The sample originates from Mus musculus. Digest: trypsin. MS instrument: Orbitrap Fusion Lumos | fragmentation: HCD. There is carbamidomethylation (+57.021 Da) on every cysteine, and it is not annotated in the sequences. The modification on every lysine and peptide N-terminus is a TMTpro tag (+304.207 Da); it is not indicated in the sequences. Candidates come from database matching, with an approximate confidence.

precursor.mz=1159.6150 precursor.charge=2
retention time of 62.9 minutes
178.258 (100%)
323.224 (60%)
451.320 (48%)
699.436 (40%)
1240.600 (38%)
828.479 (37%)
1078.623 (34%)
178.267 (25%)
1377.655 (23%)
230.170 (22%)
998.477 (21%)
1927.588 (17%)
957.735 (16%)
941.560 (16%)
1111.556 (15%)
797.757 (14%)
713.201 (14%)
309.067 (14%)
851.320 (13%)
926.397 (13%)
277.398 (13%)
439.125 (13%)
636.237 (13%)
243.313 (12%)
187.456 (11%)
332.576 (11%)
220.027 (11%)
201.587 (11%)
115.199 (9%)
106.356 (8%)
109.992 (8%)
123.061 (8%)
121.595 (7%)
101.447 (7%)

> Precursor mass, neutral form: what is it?
From (m/z − 1.00728) × 2 we get 2317.215 Da.

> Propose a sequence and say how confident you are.
1. NAYEESLEHLETFK (0.99)

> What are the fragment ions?
y1+ (451.32), y3+ (699.44), y4+ (828.48), y5+ (941.56), b6+ (998.48), y6+ (1078.62), b7+ (1111.56), b8+ (1240.60), b9+ (1377.66)